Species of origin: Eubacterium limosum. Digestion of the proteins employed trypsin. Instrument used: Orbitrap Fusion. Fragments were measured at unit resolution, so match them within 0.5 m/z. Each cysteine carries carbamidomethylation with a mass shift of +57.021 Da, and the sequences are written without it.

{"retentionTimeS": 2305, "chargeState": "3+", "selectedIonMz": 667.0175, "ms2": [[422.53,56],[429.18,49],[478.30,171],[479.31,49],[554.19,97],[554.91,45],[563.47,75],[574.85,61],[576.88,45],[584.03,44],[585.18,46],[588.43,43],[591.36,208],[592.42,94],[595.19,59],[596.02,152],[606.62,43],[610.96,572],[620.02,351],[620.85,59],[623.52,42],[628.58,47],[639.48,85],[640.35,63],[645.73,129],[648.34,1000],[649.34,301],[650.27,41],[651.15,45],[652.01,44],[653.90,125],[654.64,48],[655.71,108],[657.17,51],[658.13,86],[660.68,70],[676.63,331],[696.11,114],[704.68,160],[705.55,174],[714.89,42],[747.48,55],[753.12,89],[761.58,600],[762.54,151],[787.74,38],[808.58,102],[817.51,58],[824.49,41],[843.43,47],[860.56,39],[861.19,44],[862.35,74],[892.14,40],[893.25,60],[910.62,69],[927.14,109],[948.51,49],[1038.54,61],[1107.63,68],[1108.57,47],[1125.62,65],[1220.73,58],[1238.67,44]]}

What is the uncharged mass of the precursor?
Using (m/z − 1.00728) × 3, the mass is 1998.031 Da.

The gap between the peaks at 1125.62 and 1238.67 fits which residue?
The separation is 113.05, consistent with leucine or isoleucine (L/I) at residue mass 113.08.

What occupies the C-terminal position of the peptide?
K, lysine.

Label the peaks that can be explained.
ion	m/z
y4	478.30
y5	591.36
y6	648.34
b9	1038.54
b10	1125.62
b10++	563.47
b11	1238.67
b11++	620.02
b12++	676.63
b13++	704.68
b17++	927.14
b10-H2O++	554.19
b11-H2O++	610.96
b13-H2O++	696.11
y7 or b14++	761.58
y4 13C	479.31
y5 13C	592.42
y6 13C	649.34

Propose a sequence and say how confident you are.
TDEEAHELLSLLGLPYAK, probability 0.99

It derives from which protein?
Large ribosomal subunit protein uL5 (rplE, A0AAC9QTC4), residues 162 to 179.

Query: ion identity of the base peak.
The ion at m/z 648.34 is y6, corresponding to the last 6 residues (GLPYAK), charge 1+.

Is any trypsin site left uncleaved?
No.

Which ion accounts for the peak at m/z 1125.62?
The signal at m/z 1125.62 corresponds to b10, namely the first 10 residues (TDEEAHELLS), charge 1+.